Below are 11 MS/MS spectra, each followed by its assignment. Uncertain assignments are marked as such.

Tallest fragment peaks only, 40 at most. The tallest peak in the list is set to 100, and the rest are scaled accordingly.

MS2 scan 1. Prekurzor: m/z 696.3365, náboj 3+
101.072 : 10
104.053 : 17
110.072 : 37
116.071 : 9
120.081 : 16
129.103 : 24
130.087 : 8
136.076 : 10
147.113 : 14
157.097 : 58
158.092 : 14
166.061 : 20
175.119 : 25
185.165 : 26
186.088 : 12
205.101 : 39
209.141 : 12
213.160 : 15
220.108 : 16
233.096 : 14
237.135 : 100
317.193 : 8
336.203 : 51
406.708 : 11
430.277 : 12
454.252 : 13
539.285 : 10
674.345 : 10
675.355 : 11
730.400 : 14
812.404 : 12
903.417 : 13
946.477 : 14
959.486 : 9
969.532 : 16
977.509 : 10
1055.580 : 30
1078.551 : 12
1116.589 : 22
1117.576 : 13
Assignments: y1 175.119, y3 317.193, y4 454.252, y6 730.400, y8 946.477, y10 1116.589, b2 233.096, y1-NH3 158.092, a2 205.101, Q immonium 101.072, M immonium 104.053, H immonium 110.072, Y immonium 136.076
Matches:
1. TMETLQEHGITDYIHAAR with an M+1 precursor | 85%
2. other | 15%
Modified residues: none
Matched intensity: 30%
Protein match: Phosphotyrosine protein phosphatase (NCU09841, Q7S0H0)
Residues: 59-76
Organism: Neurospora crassa

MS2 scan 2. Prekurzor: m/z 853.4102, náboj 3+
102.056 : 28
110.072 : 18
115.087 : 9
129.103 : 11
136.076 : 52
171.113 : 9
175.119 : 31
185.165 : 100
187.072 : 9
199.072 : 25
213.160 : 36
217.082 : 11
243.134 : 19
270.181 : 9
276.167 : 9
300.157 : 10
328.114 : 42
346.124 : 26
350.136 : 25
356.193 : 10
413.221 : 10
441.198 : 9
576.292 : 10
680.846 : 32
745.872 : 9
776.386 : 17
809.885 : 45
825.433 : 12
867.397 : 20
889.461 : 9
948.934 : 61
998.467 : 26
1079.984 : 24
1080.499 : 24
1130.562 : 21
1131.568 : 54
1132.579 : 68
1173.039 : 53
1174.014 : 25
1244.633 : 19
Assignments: y1 175.119, y2 276.167, y7 825.433, y7++ 413.221, y12++ 680.846, y14++ 809.885, y15++ 867.397, y16++ 948.934, y17++ 998.467, y20++ 1173.039, b2 213.160, b3 270.181, y3-NH3 356.193, a2 185.165, int. IG 171.113, int. GE 187.072, int. IGE 300.157, int. GEY 350.136, E immonium 102.056, H immonium 110.072, Y immonium 136.076
Matches:
1. VIGEYVYDEEGGRHQAFYAPTR with an M+1 precursor | 99%
Modified residues: none
Matched intensity: 58%
Protein match: Ergothioneine biosynthesis protein 1 (egt-1, Q7RX33)
Residues: 276-297
Organism: Neurospora crassa

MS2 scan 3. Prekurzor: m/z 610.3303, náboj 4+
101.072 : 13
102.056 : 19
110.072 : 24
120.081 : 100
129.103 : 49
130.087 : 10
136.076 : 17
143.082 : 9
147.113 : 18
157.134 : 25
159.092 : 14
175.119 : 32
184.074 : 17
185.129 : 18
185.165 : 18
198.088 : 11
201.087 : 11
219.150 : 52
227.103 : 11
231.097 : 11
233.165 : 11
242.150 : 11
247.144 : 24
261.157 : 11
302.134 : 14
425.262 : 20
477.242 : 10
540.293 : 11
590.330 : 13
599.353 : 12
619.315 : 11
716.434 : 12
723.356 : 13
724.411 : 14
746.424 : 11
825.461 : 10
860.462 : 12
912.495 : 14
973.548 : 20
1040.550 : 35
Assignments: y1 175.119, y3 425.262, y4 540.293, y6 724.411, y7 825.461, y8 912.495, y10 1040.550, b6 599.353, int. AIG 242.150, int. AET 302.134, Q immonium 101.072, E immonium 102.056, H immonium 110.072
Matches:
1. LKASQALAAETEAIGASTLADLHR with an M+1 precursor | 90%
Modified residues: none
Matched intensity: 30%
Protein match: Vesicle transport V-SNARE protein VTI1 (NCU05959, Q7S1W2)
Residues: 145-168
Organism: Neurospora crassa

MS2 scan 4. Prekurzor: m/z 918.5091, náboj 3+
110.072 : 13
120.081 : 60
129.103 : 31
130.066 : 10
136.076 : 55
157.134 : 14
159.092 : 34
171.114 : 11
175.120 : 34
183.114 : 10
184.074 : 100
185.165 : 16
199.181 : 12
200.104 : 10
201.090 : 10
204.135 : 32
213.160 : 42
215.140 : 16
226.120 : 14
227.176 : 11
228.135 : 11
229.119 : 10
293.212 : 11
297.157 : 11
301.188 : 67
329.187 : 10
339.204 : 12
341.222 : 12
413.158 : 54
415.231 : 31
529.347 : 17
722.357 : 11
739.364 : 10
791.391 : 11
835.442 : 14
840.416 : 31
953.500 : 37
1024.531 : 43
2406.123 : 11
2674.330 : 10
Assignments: y1 175.120, y7 739.364, y8 840.416, y9 953.500, y10 1024.531, b2 227.176, b3 341.222, y3-H2O 329.187, y7-NH3 722.357, a2 199.181, int. AGA 200.104, Y immonium 136.076, W immonium 159.092
Matches:
1. LLNYSILTPQAVINWAITTYAGATR with an M+3 precursor | 85%
2. other | 15%
Modified residues: none
Matched intensity: 32%
Protein match: Cap binding protein (NCU04187, Q1K7E2)
Residues: 650-674
Organism: Neurospora crassa

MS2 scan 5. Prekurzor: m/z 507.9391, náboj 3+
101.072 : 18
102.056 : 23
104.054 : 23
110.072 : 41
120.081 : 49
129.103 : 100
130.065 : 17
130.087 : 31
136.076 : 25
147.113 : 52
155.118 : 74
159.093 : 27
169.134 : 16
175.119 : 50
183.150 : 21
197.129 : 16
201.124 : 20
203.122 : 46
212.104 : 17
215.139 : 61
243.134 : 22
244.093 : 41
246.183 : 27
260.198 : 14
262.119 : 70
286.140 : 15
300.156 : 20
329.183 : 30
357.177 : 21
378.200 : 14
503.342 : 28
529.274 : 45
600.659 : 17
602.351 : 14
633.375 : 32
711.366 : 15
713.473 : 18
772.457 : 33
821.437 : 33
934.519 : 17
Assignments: y1 147.113, y4 378.200, y8 821.437, y9 934.519, y14++ 711.366, y1-H2O 129.103, y1-NH3 130.087, a2 203.122, M immonium 104.054
Matches:
1. VMAGDIISIDKSSGK with an M+1 precursor | 90%
Modified residues: none
Matched intensity: 26%
Protein match: RuvB-like helicase 2 (hel-2, Q873C7)
Residues: 185-199
Organism: Neurospora crassa

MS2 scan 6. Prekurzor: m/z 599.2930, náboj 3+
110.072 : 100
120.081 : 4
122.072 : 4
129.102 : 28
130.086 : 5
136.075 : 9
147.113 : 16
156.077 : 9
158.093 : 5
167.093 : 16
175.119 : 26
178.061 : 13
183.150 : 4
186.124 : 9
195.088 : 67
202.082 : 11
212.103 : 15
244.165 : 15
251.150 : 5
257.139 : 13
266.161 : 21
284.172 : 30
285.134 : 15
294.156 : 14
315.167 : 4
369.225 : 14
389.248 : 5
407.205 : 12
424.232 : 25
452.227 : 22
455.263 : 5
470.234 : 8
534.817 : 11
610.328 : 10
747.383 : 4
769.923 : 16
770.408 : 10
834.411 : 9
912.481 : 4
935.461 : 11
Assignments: y1 175.119, y3 369.225, b2 195.088, b3 294.156, y1-NH3 158.093, y6-CH4SO 610.328, a2 167.093, a3 266.161, int. TNV 315.167, H immonium 110.072
Matches:
1. GHVTSTNVTSHGM[Oxidation]TPPR with an M+1 precursor | 30%
2. other | 70%

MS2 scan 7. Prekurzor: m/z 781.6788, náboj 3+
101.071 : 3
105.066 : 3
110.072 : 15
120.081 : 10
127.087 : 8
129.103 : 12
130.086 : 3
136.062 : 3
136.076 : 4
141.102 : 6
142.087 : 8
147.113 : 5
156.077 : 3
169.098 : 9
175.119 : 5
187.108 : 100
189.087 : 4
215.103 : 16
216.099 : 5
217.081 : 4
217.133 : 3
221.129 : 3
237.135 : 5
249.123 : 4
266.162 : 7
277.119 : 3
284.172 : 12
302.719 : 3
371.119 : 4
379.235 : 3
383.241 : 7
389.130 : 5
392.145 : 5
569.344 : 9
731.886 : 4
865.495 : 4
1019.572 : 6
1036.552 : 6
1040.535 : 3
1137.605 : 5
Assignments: y1 147.113, y2 284.172, y3 383.241, y5 569.344, b2 215.103, y1-H2O 129.103, y1-NH3 130.086, y2-H2O 266.162, y9-H3PO4 865.495, y11-H3PO4 1036.552, y12-H3PO4 1137.605, a2 187.108, int. DT-CO 189.087, int. DT 217.081, int. TF-CO 221.129, int. VH 237.135, int. TF 249.123, int. FE 277.119, int. GDDT 389.130, int. FED 392.145, H immonium 110.072, F immonium 120.081
Matches:
1. DVGDDTFEDLTGNGS[Phospho]AVSVVHK with an M+1 precursor | 85%
2. other | 15%
Modified residues: phosphorylation on S15
Matched intensity: 74%
Protein match: non-specific serine/threonine protein kinase (dbf2, Q7SFS8)
Residues: 112-133
Organism: Neurospora crassa

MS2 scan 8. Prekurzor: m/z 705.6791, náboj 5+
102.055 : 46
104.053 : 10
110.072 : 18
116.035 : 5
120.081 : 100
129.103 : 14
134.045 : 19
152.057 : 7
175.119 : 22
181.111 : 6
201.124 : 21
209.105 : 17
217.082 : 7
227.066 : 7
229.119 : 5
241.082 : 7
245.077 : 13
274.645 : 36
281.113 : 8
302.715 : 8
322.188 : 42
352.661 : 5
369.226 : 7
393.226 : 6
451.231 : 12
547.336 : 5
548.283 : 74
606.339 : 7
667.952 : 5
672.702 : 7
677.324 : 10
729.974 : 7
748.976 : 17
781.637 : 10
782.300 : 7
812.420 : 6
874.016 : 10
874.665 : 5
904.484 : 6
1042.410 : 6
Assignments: y1 175.119, y2 322.188, y3 451.231, y4 548.283, y4++ 274.645, y5 677.324, b2 229.119, b20+++ 781.637, b9-H3PO4 1042.410, a2 201.124, int. ED-CO 217.082, int. ED-H2O 227.066, int. ED 245.077, E immonium 102.055, M immonium 104.053, H immonium 110.072, F immonium 120.081
Matches:
1. DLNS[Phospho]DREDDVADRHHDEADGMEDEEPEFR with an M+1 precursor | 90%
Modified residues: phosphorylation on S4
Matched intensity: 70%
Protein match: RNA polymerase-associated protein LEO1 (NCU03315, Q7SEM9)
Residues: 43-71
Organism: Neurospora crassa

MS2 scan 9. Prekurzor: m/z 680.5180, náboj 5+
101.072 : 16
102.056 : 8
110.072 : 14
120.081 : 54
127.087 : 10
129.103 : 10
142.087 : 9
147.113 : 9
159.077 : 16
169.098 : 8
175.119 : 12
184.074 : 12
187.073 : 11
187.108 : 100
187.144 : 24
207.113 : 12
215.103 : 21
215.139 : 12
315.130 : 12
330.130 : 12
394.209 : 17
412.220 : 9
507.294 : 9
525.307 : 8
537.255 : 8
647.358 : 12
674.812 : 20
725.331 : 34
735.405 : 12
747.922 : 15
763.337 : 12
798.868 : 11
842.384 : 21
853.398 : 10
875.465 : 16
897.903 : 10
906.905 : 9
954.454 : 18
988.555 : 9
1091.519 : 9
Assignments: y1 175.119, y6 853.398, y7 954.454, y8 1091.519, y11++ 674.812, y12++ 725.331, y13++ 798.868, y14++ 842.384, y15++ 906.905, b2 215.103, b3 330.130, y8-H2O++ 537.255, y15-H2O++ 897.903, a2 187.108, int. TG 159.077, int. DA 187.073, int. DAQ 315.130, Q immonium 101.072, E immonium 102.056, H immonium 110.072, F immonium 120.081
Matches:
1. DVDAQVFQHVFDALESFTGAEHTKEEYER with an M+1 precursor | 85%
2. other | 15%
Modified residues: none
Matched intensity: 65%
Protein match: Triacylglycerol lipase (NCU02148, Q7SER8)
Residues: 430-458
Organism: Neurospora crassa

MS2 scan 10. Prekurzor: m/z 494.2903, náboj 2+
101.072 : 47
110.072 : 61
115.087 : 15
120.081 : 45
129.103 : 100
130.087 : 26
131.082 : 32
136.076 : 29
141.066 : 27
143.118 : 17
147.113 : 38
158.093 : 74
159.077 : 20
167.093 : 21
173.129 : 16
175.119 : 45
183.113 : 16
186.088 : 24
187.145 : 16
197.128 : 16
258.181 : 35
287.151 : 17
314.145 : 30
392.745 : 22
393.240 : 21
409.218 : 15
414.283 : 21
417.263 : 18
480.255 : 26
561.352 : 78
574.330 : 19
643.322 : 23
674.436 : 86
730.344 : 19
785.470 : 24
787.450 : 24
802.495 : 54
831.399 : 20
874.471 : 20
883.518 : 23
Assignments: y1 147.113, y3 414.283, y4 561.352, y5 674.436, y6 802.495, b2 186.088, b3 314.145, y1-H2O 129.103, y1-NH3 130.087, y6-NH3 785.470, y6-NH3++ 393.240, b4-H2O 409.218, a2 158.093, Q immonium 101.072, F immonium 120.081
Matches:
1. NAQLFR[Methyl]PK | 50%
2. other | 50%

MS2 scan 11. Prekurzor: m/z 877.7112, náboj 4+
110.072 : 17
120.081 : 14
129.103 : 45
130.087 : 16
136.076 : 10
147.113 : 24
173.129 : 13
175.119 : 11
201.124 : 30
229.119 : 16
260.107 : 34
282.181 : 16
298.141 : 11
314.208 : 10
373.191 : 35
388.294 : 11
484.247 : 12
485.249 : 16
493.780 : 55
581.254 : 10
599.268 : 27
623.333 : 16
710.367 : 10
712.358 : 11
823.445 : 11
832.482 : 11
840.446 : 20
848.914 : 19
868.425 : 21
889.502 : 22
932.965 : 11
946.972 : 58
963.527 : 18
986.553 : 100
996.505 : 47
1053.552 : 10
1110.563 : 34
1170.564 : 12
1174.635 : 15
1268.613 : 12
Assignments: y1 147.113, y3 388.294, y7 832.482, y8 889.502, y9 986.553, y9++ 493.780, y11 1174.635, b2 260.107, b3 373.191, b5 623.333, b6 710.367, b7 823.445, b10 1170.564, b15++ 848.914, b17++ 946.972, b18++ 996.505, b20++ 1110.563, y1-H2O 129.103, y1-NH3 130.087, int. SL-CO 173.129, int. SL 201.124, int. ID 229.119, int. PGSLED 599.268, H immonium 110.072
Matches:
1. VC[Carbamidomethyl]IIHSLSMESPGREPVVIDLSTPGSLEDLKK with an M+1 precursor | 99%
Modified residues: carbamidomethylation on C2
Matched intensity: 76%
Protein match: Rho GDP-dissociation inhibitor (rdi-1, Q7RVX7)
Residues: 62-93
Organism: Neurospora crassa

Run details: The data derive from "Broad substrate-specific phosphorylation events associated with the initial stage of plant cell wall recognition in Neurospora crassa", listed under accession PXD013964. Derived from Neurospora crassa. The digestion used trypsin. Instrument | Q Exactive.